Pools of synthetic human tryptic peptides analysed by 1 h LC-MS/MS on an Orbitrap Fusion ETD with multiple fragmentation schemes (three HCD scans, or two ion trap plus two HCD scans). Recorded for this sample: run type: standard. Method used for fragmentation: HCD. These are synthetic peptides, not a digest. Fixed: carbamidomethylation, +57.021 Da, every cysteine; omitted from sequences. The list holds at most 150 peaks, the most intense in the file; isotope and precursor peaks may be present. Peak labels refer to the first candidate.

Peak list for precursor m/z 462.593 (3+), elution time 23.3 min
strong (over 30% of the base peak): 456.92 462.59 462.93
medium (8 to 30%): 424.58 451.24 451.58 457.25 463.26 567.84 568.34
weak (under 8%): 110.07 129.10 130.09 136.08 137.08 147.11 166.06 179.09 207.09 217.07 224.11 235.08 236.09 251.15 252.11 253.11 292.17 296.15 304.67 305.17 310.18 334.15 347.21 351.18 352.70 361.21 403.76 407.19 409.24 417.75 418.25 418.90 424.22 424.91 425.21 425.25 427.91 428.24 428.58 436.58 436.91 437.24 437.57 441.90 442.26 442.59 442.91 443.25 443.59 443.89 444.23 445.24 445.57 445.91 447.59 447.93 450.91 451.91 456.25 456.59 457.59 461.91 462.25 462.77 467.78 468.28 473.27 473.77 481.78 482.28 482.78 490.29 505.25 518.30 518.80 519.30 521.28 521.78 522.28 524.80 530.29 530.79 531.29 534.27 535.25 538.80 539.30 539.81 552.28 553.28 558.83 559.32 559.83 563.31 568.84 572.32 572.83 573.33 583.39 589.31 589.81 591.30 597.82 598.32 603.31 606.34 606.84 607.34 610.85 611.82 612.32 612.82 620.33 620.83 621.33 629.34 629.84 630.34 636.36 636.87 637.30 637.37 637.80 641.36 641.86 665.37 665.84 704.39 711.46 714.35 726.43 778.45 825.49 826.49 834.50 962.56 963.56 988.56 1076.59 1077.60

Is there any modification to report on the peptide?
None to report.

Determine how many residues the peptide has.
11 residues.

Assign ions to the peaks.
110.07 = H immonium; 129.10 = y1-H2O; 130.09 = y1-NH3; 136.08 = Y immonium; 137.08 = Y immonium M+1; 147.11 = y1; 224.11 = a2; 235.08 = b2-NH3; 236.09 = b2-NH3 M+1; 252.11 = b2; 253.11 = b2 M+1; 292.17 = y2-H2O; 296.15 = b5-NH3++; 304.67 = b5++; 305.17 = b5++ M+1; 310.18 = y2; 334.15 = b3-NH3; 351.18 = b3; 352.70 = b6-NH3++; 361.21 = b6++; 407.19 = y3-NH3; 409.24 = b7-NH3++; 417.75 = b7++; 418.25 = b7++ M+1; 424.22 = y3; 424.58 = y10+++; 424.91 = y10+++ M+1; 425.25 = y10+++ M+2; 456.59 = precursor-H2O+++; 456.92 = precursor-NH3+++; 457.25 = precursor-NH3+++ M+1; 457.59 = precursor-NH3+++ M+2; 462.59 = precursor+++; 462.93 = precursor+++ M+1; 463.26 = precursor+++ M+2; 467.78 = y7++; 468.28 = y7++ M+1; 473.27 = b8-NH3++; 473.77 = b8-NH3++ M+1; 481.78 = b8++; 482.28 = b8++ M+1; 482.78 = b8++ M+2; 518.30 = y8++; 518.80 = y8++ M+1; 519.30 = y8++ M+2; 530.29 = b9-NH3++; 530.79 = b9-NH3++ M+1; 531.29 = b9-NH3++ M+2; 534.27 = y4-H2O; 535.25 = y4-NH3; 538.80 = b9++; 539.30 = b9++ M+1; 539.81 = b9++ M+2; 552.28 = y4; 553.28 = y4 M+1; 558.83 = y9-H2O++; 559.32 = y9-NH3++; 559.83 = y9-NH3++ M+1; 567.84 = y9++; 568.34 = y9++ M+1; 568.84 = y9++ M+2; 591.30 = b5-NH3; 611.82 = b10-NH3++; 612.32 = b10-NH3++ M+1; 612.82 = b10-NH3++ M+2; 620.33 = b10++; 620.83 = b10++ M+1; 621.33 = b10++ M+2; 636.36 = y10++; 636.87 = y10++ M+1; 637.37 = y10++ M+2; 665.37 = y5; 704.39 = b6-NH3; 834.50 = b7; 962.56 = b8; 963.56 = b8 M+1; 1076.59 = b9; 1077.60 = b9 M+1

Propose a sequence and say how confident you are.
NHVTRLLQNYK
Estimated probability: 99%
Not ruled out: -